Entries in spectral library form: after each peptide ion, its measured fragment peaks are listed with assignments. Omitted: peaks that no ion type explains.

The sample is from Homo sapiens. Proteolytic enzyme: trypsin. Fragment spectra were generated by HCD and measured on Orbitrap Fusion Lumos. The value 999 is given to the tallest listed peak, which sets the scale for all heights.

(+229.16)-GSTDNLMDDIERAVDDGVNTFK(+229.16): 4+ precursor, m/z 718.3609
120.080 272 Imm-F
216.097 121 internal-NT
230.169 402 whole tag
360.716 171 y4-18^2
376.276 999 y1
523.343 783 y2
590.297 412 b4
624.391 410 y3
704.341 622 b5
720.425 194 y4-18
721.411 213 y4-17
738.434 398 y4
788.878 150 b12^2
799.396 102 y19^3
817.427 290 b6
824.398 137 b13^2
873.928 109 b14^2
931.442 284 b15^2
952.973 81 y15-18^2
953.475 119 y15-17^2
988.957 560 b16^2
1008.466 69 b17-18^2
1017.467 981 b17^2
1018.998 79 y16-17^2
1063.499 121 b8
1066.999 206 b18^2
1124.025 136 b19^2
1178.519 154 b9
Reliability: confident

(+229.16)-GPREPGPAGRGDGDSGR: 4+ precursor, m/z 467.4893
158.092 144 y1-17
175.119 186 y1
270.676 397 b3^2
287.192 220 b1
319.173 992 y3
335.198 315 b4^2
400.190 102 y13^3
402.231 127 b10^3
412.236 455 b6^2
459.580 420 b12^3
463.237 98 precursor-17^4
474.216 121 y10^2
491.222 465 y5
496.280 166 b8^2
516.929 712 b14^3
522.745 383 y11^2
523.320 296 b3-17
524.791 184 b9^2
551.256 531 y12^2
564.943 221 b16^3
591.273 106 y13-17^2
594.326 105 b10-17^2
599.782 999 y13^2
622.838 87 b11-17^2
652.361 354 b4-17
663.269 275 y7
Reliability: confident

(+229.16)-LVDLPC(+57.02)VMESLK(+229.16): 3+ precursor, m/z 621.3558
230.095 70 internal-PC(+57.02)-28
230.170 261 whole tag
233.094 50 internal-ME-28
258.090 103 internal-PC(+57.02)
261.090 86 internal-ME
343.255 62 b1
376.276 735 y1
442.322 45 b2
489.360 300 y2
557.349 534 b3
576.392 566 y3
670.434 999 b4
687.422 89 y4-18
705.434 435 y4
818.462 43 y5-18
899.521 109 a6
927.517 391 b6
935.547 127 y6
998.591 60 a7
1026.585 178 b7
Reliability: confident

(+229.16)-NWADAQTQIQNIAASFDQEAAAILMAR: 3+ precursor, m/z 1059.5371
175.118 218 y1
230.113 260 internal-QT
230.170 228 whole tag
243.109 182 internal-QN
356.193 256 internal-IQN
377.196 193 y3
490.280 384 y4
530.293 174 b2
601.331 313 b3
674.401 231 y6
716.356 999 b4
745.440 214 y7
787.392 621 b5
816.475 377 y8
915.451 898 b6
945.517 241 y9
998.487 205 b7-18
1016.498 407 b7
1056.556 176 y10-17
1073.575 543 y10
1126.545 174 b8-18
1144.556 777 b8
1188.603 373 y11
1257.638 346 b9
1335.677 233 y12
1422.698 486 y13
1493.737 305 y14
1494.740 305 y14+i
1564.772 408 y15
Reliability: confident

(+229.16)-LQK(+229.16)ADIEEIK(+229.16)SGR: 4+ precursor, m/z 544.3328
175.118 458 y1
230.170 999 whole tag
343.255 196 b1
395.261 266 y5^2
507.821 780 b5^2
540.076 227 precursor-17^4
580.851 635 y8^2
619.386 186 b10^3
628.883 189 b7^2
667.398 204 b12^3
693.406 233 b8^2
Reliability: confident

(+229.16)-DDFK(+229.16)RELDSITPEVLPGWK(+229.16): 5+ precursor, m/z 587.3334
120.081 240 Imm-F
159.091 71 Imm-W
199.107 55 internal-TP
227.103 118 internal-PE
230.170 469 whole tag
358.719 547 y4^2
376.276 331 y1
493.274 118 b8^3
522.284 54 b9^3
562.355 226 y2
593.662 270 b11^3
619.378 429 y3
626.013 55 b12^3
669.027 999 b13^3
702.051 165 b14^3
716.430 633 y4
739.407 140 b8^2
782.922 56 b9^2
839.463 94 b10^2
880.983 155 b11-18^2
889.989 219 b11^2
1003.036 694 b13^2
1052.569 116 b14^2
Reliability: confident